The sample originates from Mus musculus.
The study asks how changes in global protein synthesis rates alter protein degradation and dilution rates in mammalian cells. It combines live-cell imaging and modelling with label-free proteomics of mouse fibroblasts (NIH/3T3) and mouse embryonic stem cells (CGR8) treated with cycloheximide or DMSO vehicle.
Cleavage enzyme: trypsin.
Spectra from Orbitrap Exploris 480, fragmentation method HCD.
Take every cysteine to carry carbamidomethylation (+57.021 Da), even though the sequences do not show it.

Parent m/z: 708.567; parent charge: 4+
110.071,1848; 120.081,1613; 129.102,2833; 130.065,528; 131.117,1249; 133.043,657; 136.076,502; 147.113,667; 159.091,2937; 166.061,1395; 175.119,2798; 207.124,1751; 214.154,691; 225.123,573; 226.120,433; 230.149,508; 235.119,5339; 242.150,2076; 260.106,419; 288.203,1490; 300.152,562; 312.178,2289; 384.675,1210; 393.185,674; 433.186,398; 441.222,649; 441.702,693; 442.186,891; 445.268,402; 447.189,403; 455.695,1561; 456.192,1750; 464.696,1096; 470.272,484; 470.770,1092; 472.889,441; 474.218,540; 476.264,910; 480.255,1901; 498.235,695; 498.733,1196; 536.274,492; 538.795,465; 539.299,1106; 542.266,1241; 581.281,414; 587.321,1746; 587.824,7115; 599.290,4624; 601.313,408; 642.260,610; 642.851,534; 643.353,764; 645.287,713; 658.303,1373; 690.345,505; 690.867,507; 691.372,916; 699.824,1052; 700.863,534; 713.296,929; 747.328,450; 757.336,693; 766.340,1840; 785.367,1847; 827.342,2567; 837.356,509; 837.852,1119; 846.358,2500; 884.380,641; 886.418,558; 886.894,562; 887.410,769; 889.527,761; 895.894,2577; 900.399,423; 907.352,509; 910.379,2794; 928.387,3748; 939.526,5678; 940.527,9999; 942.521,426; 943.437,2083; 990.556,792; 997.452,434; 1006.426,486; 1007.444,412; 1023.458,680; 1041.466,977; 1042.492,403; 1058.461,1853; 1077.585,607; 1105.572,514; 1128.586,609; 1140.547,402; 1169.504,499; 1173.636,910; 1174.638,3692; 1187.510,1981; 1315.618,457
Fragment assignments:
m/z 110.07: imm H
m/z 120.08: imm F
m/z 133.04: imm C(cam)
m/z 159.09: imm W
m/z 175.12: y_1
m/z 230.15: int. TK
m/z 260.11: int. VC
m/z 300.15: y_5^2
m/z 312.18: y_2
m/z 384.68: y_6-NH3^2
m/z 393.19: y_6^2
m/z 441.22: y_3
m/z 455.70: b_9-H2O^2
m/z 456.19: b_9-NH3^2
m/z 464.70: b_9^2
m/z 472.89: y_12^3
m/z 474.22: int. N(+0.98)TKE
m/z 542.27: y_4
m/z 581.28: y_5-H2O
m/z 599.29: y_5
m/z 642.26: b_6
m/z 658.30: y_11^2
m/z 699.82: y_12-H2O^2
m/z 713.30: b_7
m/z 757.34: y_13-H2O^2
m/z 766.34: y_13^2
m/z 785.37: y_6
m/z 827.34: b_8
m/z 837.36: y_14-H2O^2
m/z 837.85: y_14-NH3^2
m/z 846.36: y_14^2
m/z 886.42: y_7
m/z 886.89: y_15-H2O^2
m/z 887.41: b_16^2
m/z 895.89: y_15^2
m/z 900.40: a_9
m/z 910.38: b_9-H2O
m/z 928.39: b_9
m/z 943.44: y_8
m/z 1023.46: b_10-H2O
m/z 1041.47: b_10
m/z 1058.46: y_9
m/z 1140.55: b_11
m/z 1169.50: y_10-H2O
m/z 1187.51: y_10
m/z 1315.62: y_11
Leading candidate: FNAHGDANTIVCN(+0.98)TKEDGTWGTEHR
Match probability: 95%
Chemical formula: C118H175N37O43S | Calculated mass: 2830.2365 Da | Explained intensity: 47% | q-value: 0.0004 | Taxon: Mus musculus | Neutral mass: 2830.239 Da | Stretches of unproven order: F1-D6